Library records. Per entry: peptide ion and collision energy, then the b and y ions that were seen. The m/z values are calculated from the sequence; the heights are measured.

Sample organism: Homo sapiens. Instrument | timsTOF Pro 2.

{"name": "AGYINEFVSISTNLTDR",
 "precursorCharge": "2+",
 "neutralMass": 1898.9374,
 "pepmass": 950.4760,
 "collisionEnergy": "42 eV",
 "mz": [292.13, 391.19, 405.21, 504.28, 519.26, 618.32, 648.30, 719.37, 795.37, 806.40, 894.44, 919.48, 981.47, 1006.52, 1105.58, 1381.70],
 "abundance": [902, 177, 693, 999, 161, 177, 161, 580, 387, 516, 161, 628, 177, 935, 500, 435],
 "assignment": ["b3", "y3", "b4", "y4", "b5", "y5", "b6", "y6", "b7", "y7", "b8", "y8", "b9", "y9", "y10", "y12"]}

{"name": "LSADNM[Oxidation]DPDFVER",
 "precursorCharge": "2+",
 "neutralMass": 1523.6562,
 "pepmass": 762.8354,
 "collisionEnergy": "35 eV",
 "mz": [304.16, 387.19, 403.23, 501.23, 550.30, 648.27, 665.33, 762.38, 763.29, 877.41, 1024.44, 1138.48, 1253.51],
 "abundance": [394, 318, 363, 666, 545, 726, 999, 757, 575, 151, 151, 605, 394],
 "assignment": ["y2", "b4", "y3", "b5", "y4", "b6", "y5", "y6", "b7", "y7", "y8", "y9", "y10"]}

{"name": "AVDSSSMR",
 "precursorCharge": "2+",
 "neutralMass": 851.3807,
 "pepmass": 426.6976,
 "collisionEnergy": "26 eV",
 "mz": [286.14, 306.16, 373.17, 393.19, 480.22, 567.26, 682.28, 781.35],
 "abundance": [45, 140, 47, 43, 163, 198, 999, 114],
 "assignment": ["b3", "y2", "b4", "y3", "y4", "y5", "y6", "y7"]}

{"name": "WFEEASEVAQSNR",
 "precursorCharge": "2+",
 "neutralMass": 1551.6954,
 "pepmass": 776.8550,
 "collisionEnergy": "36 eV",
 "mz": [334.15, 376.19, 463.20, 504.25, 575.29, 592.24, 663.28, 674.36, 803.40, 890.43, 961.47, 1090.51, 1219.55, 1378.59],
 "abundance": [250, 999, 238, 511, 464, 333, 345, 595, 404, 559, 285, 250, 333, 131],
 "assignment": ["b2", "y3", "b3", "y4", "y5", "b4", "b5", "y6", "y7", "y8", "y9", "y10", "y11", "b12"]}

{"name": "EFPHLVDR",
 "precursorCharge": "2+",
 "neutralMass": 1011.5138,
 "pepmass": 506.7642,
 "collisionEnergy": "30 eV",
 "mz": [290.15, 389.21, 502.30, 624.31, 639.36, 736.41, 883.48],
 "abundance": [253, 157, 999, 123, 634, 539, 309],
 "assignment": ["y2", "y3", "y4", "b5", "y5", "y6", "y7"]}

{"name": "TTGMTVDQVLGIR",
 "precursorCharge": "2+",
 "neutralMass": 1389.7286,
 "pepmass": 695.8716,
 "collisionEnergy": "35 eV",
 "mz": [260.12, 288.20, 345.22, 391.16, 458.31, 557.38, 800.46, 899.53, 1000.58, 1188.64],
 "abundance": [999, 324, 155, 619, 816, 183, 661, 689, 605, 310],
 "assignment": ["b3", "y2", "y3", "b4", "y4", "y5", "y7", "y8", "y9", "y11"]}

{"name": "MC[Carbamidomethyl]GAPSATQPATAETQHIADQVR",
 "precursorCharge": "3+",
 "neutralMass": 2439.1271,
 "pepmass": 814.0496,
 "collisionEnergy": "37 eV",
 "mz": [292.08, 349.10, 419.73, 420.14, 517.19, 598.80, 634.32, 675.26, 701.39, 768.89, 838.45, 904.37, 962.48, 966.51, 1011.01, 1075.04],
 "abundance": [547, 559, 820, 963, 345, 274, 678, 380, 595, 999, 511, 380, 559, 619, 559, 488],
 "assignment": ["b2", "b3", "y7++", "b4", "b5", "y10++", "y11++", "b7", "y6", "y14++", "y7", "b9", "y18++", "y8", "y19++", "y21++"]}

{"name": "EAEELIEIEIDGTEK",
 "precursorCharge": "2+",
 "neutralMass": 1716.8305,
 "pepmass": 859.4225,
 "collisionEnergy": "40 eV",
 "mz": [201.09, 276.16, 330.13, 377.20, 434.22, 459.17, 549.25, 572.26, 662.34, 685.34, 791.38, 814.38, 904.46, 927.47, 1033.50, 1056.51, 1146.59, 1259.67, 1388.72],
 "abundance": [631, 80, 576, 975, 400, 336, 607, 999, 80, 200, 192, 503, 616, 232, 248, 280, 312, 184, 160],
 "assignment": ["b2", "y2", "b3", "y3", "y4", "b4", "y5", "b5", "y6", "b6", "y7", "b7", "y8", "b8", "y9", "b9", "y10", "y11", "y12"]}

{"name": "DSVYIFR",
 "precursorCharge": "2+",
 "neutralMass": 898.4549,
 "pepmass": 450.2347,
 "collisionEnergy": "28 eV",
 "mz": [203.07, 302.13, 322.19, 435.27, 598.33, 697.40, 784.44],
 "abundance": [252, 151, 133, 252, 999, 188, 101],
 "assignment": ["b2", "b3", "y2", "y3", "y4", "y5", "y6"]}

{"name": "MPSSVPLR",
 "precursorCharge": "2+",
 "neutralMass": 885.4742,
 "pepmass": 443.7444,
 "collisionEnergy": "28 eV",
 "mz": [288.20, 316.13, 385.26, 403.16, 484.32, 571.36, 658.39, 755.44],
 "abundance": [100, 190, 276, 190, 143, 438, 999, 300],
 "assignment": ["y2", "b3", "y3", "b4", "y4", "y5", "y6", "y7"]}